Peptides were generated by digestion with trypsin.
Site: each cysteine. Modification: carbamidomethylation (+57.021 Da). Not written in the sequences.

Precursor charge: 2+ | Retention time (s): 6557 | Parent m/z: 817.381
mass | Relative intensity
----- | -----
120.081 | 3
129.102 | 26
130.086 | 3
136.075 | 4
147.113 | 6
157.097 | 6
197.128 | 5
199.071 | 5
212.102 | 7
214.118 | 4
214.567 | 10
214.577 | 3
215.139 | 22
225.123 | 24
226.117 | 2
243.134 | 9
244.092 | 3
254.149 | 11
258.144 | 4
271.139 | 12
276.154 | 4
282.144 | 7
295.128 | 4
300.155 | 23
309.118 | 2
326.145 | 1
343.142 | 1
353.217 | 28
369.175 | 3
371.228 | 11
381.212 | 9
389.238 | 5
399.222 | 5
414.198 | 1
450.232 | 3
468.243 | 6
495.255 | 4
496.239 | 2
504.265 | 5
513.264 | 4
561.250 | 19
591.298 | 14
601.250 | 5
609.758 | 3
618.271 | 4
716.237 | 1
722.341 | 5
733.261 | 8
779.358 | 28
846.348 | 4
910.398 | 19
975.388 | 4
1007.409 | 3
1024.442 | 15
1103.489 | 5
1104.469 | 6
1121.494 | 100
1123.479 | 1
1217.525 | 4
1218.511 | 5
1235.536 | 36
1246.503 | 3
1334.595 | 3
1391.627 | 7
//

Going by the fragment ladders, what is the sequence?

The neutral mass is 1632.747 Da for the 2+ precursor at m/z 817.381.

y series from the C-terminal end, starting value H2O + H+ (19.018):
y1 147.113: +128.095 = K
y2 276.154: +129.041 = E
y3 389.238: +113.084 = L/I
y4 504.265: +115.027 = D
y5 591.298: +87.033 = S
y6 722.341: +131.043 = M
y7 779.358: +57.017 = G
y8 910.398: +131.040 = M
y9 1024.442: +114.044 = N
y10 1121.494: +97.052 = P
y11 1235.536: +114.042 = N
y12 1334.595: +99.059 = V
y13 1391.627: +57.032 = G
What remains between the final y ion and the whole peptide (MH+)? 242.13 = possibly E + L/I, or K + N (order not shown)

Reading the b ions from the N-terminus, with a proton (1.007) as the start:
b2 243.134: +242.127 = possibly E + L/I, or K + N (order not shown)
b3 300.155: +57.021 = G
b4 399.222: +99.067 = V
b5 513.264: +114.042 = N

That gives <242.127>GVNPNMGMSDLEK; these steps do not settle the rest. Each L may be isoleucine.

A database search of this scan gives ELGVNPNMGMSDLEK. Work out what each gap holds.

242.127 = EL (calculated 242.127)
The whole peptide comes to 1632.749 Da, against 1632.747 measured.

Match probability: 99%
Fragment assignments:
- 1121.494: y10
- 1235.536: y11
- 779.358: y7
- 129.102: y1-H2O
- 225.123: b2-H2O
- 300.155: b3
- 215.139: a2
- 561.250: y10(2+)
- 910.398: y8
- 1024.442: y9
- 591.298: y5
- 271.139: int. GVN
- 371.228: y3-H2O
- 243.134: b2
- 381.212: b4-H2O
- 282.144: b3-H2O
- 212.102: int. NP
- 1391.627: y13
- 157.097: int. GV
- 147.113: y1
- 1104.469: y10-NH3
- 389.238: y3
- 722.341: y6
- 399.222: b4
- 1103.489: y10-H2O
- 1218.511: y11-NH3
- 504.265: y4
- 214.118: int. VN
- 276.154: y2
- 1217.525: y11-H2O
- 513.264: b5
- 258.144: y2-H2O
- 495.255: b5-H2O
- 618.271: y11(2+)
- 1007.409: y9-NH3
- 609.758: y11-NH3(2+)
- 130.086: y1-NH3
- 1334.595: y12
- 496.239: b5-NH3
- 326.145: int. NPN
- 343.142: int. PNM